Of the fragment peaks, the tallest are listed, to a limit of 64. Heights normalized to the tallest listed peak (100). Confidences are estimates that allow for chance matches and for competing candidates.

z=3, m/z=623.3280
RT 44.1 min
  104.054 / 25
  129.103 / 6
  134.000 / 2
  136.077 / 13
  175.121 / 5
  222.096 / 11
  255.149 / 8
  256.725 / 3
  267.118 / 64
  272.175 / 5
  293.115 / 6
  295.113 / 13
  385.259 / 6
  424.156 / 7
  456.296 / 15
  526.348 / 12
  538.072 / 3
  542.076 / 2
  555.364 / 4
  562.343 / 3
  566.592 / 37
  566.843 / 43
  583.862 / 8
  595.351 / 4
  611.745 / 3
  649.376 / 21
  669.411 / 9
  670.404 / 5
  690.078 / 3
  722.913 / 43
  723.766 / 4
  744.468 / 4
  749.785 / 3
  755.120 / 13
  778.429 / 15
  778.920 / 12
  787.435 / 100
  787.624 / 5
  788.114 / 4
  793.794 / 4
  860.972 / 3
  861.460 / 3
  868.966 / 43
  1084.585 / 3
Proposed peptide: MYEFMDRLLNVALPR [99%]
Molecular formula: C84H134N22O22S2; Calculated monoisotopic mass: 1866.9484 Da; Cleavages seen: 12 of 14; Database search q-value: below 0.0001; Precursor neutral mass: 1866.962 Da
Explained peaks:
104.054: M immonium
136.077: Y immonium
175.121: y1
255.149: y2-NH3
267.118: a2
272.175: y2
293.115: internal YE
295.113: b2
385.259: y3
424.156: b3
456.296: y4
526.348: y9++
555.364: y5
583.862: y10++
649.376: y11++
669.411: y6
722.913: y12++
778.429: y13-H2O++
778.920: y13-NH3++
787.435: y13++
868.966: y14++

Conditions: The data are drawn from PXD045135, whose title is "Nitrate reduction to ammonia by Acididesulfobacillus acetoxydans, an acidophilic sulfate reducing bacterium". Species sampled: Acididesulfobacillus acetoxydans. Experimental condition: strain: DSM 29876; material: cells; medium: anoxic basal medium with glycerol and yeast extract; time: mid-exponential phase; treatment: sulfate as electron acceptor (20 mM sulfate). The proteins were cleaved with trypsin. Fragmentation was carried out by HCD, with Orbitrap Exploris 480 as the instrument.